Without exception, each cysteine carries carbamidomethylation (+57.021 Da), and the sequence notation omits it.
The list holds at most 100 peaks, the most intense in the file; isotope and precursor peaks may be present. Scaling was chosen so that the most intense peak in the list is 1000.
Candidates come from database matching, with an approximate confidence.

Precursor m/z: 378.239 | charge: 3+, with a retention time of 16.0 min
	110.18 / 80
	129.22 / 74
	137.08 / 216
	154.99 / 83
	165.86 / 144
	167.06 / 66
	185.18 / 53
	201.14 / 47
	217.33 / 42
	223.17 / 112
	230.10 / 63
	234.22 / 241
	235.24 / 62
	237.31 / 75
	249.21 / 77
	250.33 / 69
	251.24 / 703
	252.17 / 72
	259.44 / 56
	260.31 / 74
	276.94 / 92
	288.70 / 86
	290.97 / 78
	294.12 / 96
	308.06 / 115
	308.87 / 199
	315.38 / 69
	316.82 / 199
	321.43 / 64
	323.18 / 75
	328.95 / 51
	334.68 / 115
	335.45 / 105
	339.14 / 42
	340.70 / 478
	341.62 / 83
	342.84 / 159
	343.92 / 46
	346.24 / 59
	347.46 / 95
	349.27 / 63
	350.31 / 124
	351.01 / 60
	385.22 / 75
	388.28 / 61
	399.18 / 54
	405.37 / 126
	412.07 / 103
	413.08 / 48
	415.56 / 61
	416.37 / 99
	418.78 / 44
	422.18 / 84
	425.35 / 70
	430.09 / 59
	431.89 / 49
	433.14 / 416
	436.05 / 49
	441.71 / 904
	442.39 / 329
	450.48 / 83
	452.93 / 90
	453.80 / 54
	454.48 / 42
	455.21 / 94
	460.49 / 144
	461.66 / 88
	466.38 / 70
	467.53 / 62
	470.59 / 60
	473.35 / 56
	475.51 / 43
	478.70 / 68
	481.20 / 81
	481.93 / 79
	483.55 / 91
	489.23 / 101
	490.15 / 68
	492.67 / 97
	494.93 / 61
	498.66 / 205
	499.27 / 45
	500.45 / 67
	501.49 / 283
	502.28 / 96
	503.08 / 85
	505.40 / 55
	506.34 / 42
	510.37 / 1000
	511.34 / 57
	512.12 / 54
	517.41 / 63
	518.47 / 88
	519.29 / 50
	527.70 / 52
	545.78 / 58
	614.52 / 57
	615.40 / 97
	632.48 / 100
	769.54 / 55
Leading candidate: IHLHNLNK(+8)K(+8) (confidence 99%)
Cleavages seen: 7 of 8
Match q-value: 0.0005
Protein match: Midasin (Mdn1, A2ANY6)
Position in protein: 471-479
Species: Mus musculus
Neutral mass: 1131.695 Da
Assignments: 110.18: immonium H; 223.17: a2; 251.24: b2 or b4 2+; 316.82: y5 2+; 340.70: y8 3+; 405.37: y3; 422.18: b7 2+; 441.71: y7 2+; 510.37: y8 2+; 518.47: y4; 615.40: b5; 632.48: y5; 769.54: y6

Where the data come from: This one is from Mus musculus. Sample conditions: material: embryonic stem cells; silac mix: empty vector IP (light) vs Tet1 FLAG IP (heavy). enzyme=trypsin. Instrument: LTQ Orbitrap Velos (fragmentation by CID). Fragment tolerance: 0.5 m/z.